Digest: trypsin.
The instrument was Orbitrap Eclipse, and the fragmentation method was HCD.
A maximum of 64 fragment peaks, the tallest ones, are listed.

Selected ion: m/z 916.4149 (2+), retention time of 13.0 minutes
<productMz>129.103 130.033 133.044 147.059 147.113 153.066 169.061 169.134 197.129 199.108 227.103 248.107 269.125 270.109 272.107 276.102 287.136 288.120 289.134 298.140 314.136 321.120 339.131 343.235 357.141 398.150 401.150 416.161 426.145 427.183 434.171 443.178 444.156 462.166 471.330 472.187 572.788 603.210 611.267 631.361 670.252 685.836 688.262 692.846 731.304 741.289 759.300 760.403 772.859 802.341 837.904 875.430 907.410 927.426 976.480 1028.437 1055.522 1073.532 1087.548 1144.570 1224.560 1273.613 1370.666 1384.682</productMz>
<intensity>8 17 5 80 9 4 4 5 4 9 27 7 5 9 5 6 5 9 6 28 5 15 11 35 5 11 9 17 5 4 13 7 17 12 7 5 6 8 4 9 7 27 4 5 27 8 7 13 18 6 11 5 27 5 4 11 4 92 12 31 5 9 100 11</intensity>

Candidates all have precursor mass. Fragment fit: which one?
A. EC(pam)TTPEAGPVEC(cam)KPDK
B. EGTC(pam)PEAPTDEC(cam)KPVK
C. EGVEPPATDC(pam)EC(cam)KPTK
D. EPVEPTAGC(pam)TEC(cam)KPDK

Best fit: B
Ion matches (b and y): 2 for A, 18 for B, 1 for C and 2 for D.

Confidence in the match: high
Marked peaks:
y1+ 147.113
y3+ 343.235
y4+ 471.330
y5+ 631.361
y6+ 760.403
y7+ 875.430
y8+ 976.480
y9+ 1073.532
y10+ 1144.570
y10++ 572.788
y11+ 1273.613
y12+ 1370.666
y12++ 685.836
y13++ 772.859
b3+ 288.120
b4+ 462.166
b6+ 688.262
b7+ 759.300
y1-H2O+ 129.103
y9-H2O+ 1055.522
b2-H2O+ 169.061
b3-H2O+ 270.109
b4-H2O+ 444.156
b6-H2O+ 670.252
b7-H2O+ 741.289
a4+ 434.171
a7+ 731.304
precursor-H2O++ 907.410
int(PV-CO) 169.134
int(PV) 197.129
int(PT) 199.108
int(PE) 227.103
int(TC(pam)-CO) 248.107
int(C(pam)P) 272.107
int(TC(pam)) 276.102
int(C(cam)K) 289.134
int(PEA) 298.140
int(PTD) 314.136
int(C(pam)PE) 401.150
int(PTDE) 443.178
int(C(pam)PEA) 472.187
int(PTDEC(cam)) 603.210
int(PEAPTD) 611.267
immonium C(cam) 133.044